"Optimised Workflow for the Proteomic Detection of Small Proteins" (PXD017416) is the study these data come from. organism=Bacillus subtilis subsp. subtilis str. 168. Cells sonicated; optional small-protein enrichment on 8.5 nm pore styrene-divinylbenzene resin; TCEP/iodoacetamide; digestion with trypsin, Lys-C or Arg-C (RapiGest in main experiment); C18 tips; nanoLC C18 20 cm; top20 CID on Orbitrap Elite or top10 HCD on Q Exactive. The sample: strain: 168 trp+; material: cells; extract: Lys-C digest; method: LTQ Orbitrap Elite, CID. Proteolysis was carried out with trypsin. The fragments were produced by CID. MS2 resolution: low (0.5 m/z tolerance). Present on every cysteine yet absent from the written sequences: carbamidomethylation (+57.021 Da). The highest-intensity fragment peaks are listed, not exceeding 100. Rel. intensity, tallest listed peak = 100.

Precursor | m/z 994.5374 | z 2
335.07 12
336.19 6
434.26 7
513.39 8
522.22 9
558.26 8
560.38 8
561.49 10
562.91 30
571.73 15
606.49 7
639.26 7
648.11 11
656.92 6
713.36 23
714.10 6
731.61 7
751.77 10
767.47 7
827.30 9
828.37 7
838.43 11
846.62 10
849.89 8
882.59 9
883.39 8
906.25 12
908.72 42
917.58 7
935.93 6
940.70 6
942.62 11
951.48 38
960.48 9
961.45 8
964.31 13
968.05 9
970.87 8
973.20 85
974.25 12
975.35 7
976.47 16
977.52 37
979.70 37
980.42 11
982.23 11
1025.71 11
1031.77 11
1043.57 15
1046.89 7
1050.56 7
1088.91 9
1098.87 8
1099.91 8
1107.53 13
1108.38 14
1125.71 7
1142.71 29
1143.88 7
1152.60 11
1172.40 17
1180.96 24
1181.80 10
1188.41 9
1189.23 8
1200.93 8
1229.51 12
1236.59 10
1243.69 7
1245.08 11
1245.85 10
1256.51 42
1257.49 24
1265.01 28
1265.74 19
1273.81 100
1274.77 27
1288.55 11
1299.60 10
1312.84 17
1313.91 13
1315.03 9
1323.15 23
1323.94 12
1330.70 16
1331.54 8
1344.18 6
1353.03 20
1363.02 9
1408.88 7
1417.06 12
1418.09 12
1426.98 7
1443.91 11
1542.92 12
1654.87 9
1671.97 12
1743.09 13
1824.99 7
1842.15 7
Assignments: {"558.26": "b5+", "562.91": "b10-H2O++", "751.77": "y14++", "827.30": "b7+", "846.62": "y8+", "908.72": "y17++", "942.62": "b8+", "1043.57": "b9+", "1125.71": "b10-NH3+", "1142.71": "b10+", "1143.88": "b10+ isotope", "1229.51": "b11+", "1312.84": "b12-H2O+", "1313.91": "b12-H2O+ isotope", "1330.70": "b12+", "1331.54": "b12+ isotope", "1443.91": "b13+", "1542.92": "b14+", "1654.87": "b15-NH3+", "1671.97": "b15+", "1743.09": "b16+", "1824.99": "b17-NH3+", "1842.15": "b17+"}
Putative peptide: [+43.0058]-EISNALRDTVSTIVEAVK
Confidence: 0.85
Could also be: none of these [0.15]
Mods: carbamylation on the N-terminus; Elemental formula: C84H146N24O31; Precursor mass error: +0.8 ppm; Intensity explained: 22%; Cleavages seen: 14 of 17; Source protein: Cell shape-determining protein MreB (mreB, Q01465); Taxon: Bacillus subtilis; Order not shown by the fragments: I2-N4, L6-R7